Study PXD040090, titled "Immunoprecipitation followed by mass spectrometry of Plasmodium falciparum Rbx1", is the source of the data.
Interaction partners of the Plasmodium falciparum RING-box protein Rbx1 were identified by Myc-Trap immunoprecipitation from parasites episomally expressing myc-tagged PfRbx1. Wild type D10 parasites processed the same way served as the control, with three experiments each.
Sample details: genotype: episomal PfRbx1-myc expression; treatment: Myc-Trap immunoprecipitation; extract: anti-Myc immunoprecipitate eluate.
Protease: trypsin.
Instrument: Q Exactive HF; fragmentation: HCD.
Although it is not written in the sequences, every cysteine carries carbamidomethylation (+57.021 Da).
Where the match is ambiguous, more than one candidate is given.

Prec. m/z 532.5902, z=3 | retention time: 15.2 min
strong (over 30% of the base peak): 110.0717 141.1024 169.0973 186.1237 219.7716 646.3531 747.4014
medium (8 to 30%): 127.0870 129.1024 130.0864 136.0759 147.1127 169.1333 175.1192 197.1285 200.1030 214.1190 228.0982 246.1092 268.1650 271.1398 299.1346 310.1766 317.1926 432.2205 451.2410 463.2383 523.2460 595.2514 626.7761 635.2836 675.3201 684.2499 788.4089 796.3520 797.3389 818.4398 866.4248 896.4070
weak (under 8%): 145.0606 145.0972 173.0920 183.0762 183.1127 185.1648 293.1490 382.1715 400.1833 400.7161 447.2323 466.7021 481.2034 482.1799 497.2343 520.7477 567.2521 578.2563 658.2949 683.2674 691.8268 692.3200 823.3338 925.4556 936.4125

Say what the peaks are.
147.1127 = y1 +K | 310.1766 = y2 +Y | 447.2323 = y3 +H | 675.3201 = y5 +NN | 788.4089 = y6 +I | 925.4556 = y7 +H | 463.2383 = y7++ | 520.7477 = y8++ +D | 578.2563 = y9++ +D | 635.2836 = y10++ +N | 691.8268 = y11++ +I | 214.1190 = b2 +NV | 129.1024 = y1-H2O | 130.0864 = y1-NH3 | 293.1490 = y2-NH3 | 658.2949 = y5-NH3 | 626.7761 = y10-NH3++ | 186.1237 = a2 | 481.2034 = int. DDHI | 110.0717 = immonium H | 136.0759 = immonium Y

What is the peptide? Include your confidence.
NVINDDHINNHYK (confidence 0.99)